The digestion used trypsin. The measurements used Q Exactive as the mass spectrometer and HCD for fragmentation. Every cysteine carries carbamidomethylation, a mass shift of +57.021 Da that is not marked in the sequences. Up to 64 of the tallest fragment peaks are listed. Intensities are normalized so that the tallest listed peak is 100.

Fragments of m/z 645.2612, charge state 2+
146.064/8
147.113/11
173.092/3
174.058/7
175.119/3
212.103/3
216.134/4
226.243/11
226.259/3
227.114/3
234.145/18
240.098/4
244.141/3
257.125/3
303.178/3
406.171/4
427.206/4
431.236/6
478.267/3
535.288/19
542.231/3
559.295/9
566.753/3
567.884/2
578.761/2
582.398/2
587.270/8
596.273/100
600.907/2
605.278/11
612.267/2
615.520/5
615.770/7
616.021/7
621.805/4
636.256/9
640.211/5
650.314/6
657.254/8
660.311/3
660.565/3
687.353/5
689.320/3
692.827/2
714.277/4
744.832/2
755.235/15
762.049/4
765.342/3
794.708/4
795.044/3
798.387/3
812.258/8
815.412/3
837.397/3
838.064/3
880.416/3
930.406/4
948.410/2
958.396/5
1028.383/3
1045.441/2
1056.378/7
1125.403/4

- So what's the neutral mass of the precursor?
  It comes to 1288.508 Da, via (m/z − 1.00728) × 2.

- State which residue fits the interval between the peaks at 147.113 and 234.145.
  The spacing comes out at 87.032. That corresponds to serine (S), residue mass 87.032.

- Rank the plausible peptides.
  SRNS[Phospho]DDGPFSK
Confidence in the match: 0.98

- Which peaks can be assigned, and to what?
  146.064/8 unknown
147.113/11 y1
173.092/3 unknown
174.058/7 unknown
175.119/3 unknown
212.103/3 unknown
216.134/4 y2-H2O
226.243/11 unknown
226.259/3 unknown
227.114/3 b2-NH3
234.145/18 y2
240.098/4 unknown
244.141/3 b2
257.125/3 unknown
303.178/3 unknown
406.171/4 b8-H3PO4(2+)
427.206/4 b4-H3PO4
431.236/6 unknown
478.267/3 y4
535.288/19 y5
542.231/3 b5-H3PO4
559.295/9 unknown
566.753/3 unknown
567.884/2 unknown
578.761/2 unknown
582.398/2 unknown
587.270/8 unknown
596.273/100 precursor-H3PO4(2+)
600.907/2 unknown
605.278/11 unknown
612.267/2 unknown
615.520/5 unknown
615.770/7 unknown
616.021/7 unknown
621.805/4 unknown
636.256/9 precursor-H2O(2+)
640.211/5 b5
650.314/6 y6
657.254/8 b6-H3PO4
660.311/3 unknown
660.565/3 unknown
687.353/5 unknown
689.320/3 unknown
692.827/2 unknown
714.277/4 b7-H3PO4
744.832/2 unknown
755.235/15 b6
762.049/4 unknown
765.342/3 y7
794.708/4 unknown
795.044/3 unknown
798.387/3 unknown
812.258/8 b7
815.412/3 unknown
837.397/3 unknown
838.064/3 unknown
880.416/3 unknown
930.406/4 unknown
948.410/2 y9-H3PO4
958.396/5 b9-H3PO4
1028.383/3 a9
1045.441/2 b10-H3PO4
1056.378/7 b9
1125.403/4 b10-H2O

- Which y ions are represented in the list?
  y1, y2, y4, y5, y6 and y7.